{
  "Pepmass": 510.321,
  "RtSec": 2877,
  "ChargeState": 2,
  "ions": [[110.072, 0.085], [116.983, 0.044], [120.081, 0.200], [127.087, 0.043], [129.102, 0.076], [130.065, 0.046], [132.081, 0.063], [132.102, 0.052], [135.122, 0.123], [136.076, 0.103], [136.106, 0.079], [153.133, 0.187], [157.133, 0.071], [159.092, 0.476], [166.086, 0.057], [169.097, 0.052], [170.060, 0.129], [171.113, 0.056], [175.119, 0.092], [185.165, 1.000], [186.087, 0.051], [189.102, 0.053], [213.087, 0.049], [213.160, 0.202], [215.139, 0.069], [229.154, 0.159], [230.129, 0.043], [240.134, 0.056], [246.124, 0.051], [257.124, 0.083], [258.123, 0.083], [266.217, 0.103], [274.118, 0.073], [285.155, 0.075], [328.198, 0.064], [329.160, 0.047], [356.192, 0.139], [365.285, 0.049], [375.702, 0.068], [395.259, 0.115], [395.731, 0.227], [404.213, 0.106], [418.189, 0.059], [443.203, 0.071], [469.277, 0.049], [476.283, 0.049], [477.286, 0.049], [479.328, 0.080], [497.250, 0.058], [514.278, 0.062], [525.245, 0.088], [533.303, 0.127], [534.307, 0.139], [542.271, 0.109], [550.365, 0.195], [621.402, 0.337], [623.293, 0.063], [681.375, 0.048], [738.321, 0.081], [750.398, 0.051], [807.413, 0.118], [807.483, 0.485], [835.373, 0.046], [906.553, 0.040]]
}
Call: LVWAANVLK[Label:13C(6)]
Assignment confidence: very high
Modified residues: a heavy SILAC label on K9; Calculated monoisotopic mass: 1018.6271 Da; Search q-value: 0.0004; Source protein: Nebulin (Neb, A0A571BF58); Species: Mus musculus; Neutral mass: 1018.627 Da; Order not fixed by the main ion series: none
Annotation:
| m/z | ion |
|---|---|
| 185.165 | a2 |
| 807.483 | y7 |
| 159.092 | Imm-W |
| 621.402 | y6 |
| 395.731 | y7-NH3^2 |
| 213.160 | b2 |
| 550.365 | y5 |
| 153.133 | y1 |
| 356.192 | internal AANV |
| 135.122 | y1-H2O |
| 266.217 | y2 |
| 258.123 | internal WA |
| 257.124 | internal AAN |
| 479.328 | y4 |
| 136.106 | y1-NH3 |
| 285.155 | internal ANV |
| 443.203 | internal WAAN |
| 186.087 | internal AN |
| 365.285 | y3 |
| 329.160 | internal WAA |
| 230.129 | internal WA-CO |
| 906.553 | y8 |

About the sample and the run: Taxonomy: Mus musculus. Enzyme: trypsin. Dissociation method: HCD.